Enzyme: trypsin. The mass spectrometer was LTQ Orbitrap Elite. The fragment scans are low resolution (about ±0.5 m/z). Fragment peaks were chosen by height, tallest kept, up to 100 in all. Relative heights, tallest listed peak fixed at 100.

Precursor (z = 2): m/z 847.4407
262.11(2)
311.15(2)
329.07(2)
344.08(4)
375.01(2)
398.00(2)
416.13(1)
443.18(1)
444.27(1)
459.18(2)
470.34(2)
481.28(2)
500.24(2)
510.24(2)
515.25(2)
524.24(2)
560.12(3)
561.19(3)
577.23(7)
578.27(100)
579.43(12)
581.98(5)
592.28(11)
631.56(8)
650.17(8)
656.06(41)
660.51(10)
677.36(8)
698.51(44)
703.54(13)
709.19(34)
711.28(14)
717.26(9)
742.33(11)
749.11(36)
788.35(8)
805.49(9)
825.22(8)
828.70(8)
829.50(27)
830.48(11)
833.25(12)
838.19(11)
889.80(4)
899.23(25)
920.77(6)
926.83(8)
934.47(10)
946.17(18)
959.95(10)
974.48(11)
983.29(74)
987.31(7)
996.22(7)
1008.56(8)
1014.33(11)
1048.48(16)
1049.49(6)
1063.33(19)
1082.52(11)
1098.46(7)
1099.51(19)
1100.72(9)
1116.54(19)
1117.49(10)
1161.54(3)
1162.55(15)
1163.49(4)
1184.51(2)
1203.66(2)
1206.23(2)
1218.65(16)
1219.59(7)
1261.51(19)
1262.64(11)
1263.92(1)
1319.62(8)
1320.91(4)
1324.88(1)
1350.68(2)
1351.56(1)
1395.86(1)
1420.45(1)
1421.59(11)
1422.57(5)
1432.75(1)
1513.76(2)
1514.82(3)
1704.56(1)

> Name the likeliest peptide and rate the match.
FNLTGLNEQVPHYR[+6.0201] (confidence 99%)

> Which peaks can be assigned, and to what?
262.11 -> b2, 344.08 -> y2, 375.01 -> b3, 459.18 -> b4-NH3, 481.28 -> y3, 515.25 -> b5-H2O, 578.27 -> y4, 579.43 -> y4 isotope, 660.51 -> y11++, 677.36 -> y5, 717.26 -> y12++, 742.33 -> b7-H2O, 788.35 -> y6-NH3, 805.49 -> y6, 838.19 -> precursor-H2O++, 934.47 -> y7, 1048.48 -> y8, 1049.49 -> y8 isotope, 1098.46 -> b10-H2O, 1099.51 -> b10-NH3, 1116.54 -> b10, 1117.49 -> b10 isotope, 1161.54 -> y9, 1218.65 -> y10, 1219.59 -> y10 isotope, 1319.62 -> y11, 1350.68 -> b12, 1351.56 -> b12 isotope, 1513.76 -> b13, 1514.82 -> b13 isotope

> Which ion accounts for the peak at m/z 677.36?
The peak at m/z 677.36 is the ion y5, which here means the last 5 residues (VPHYR), charge 1+.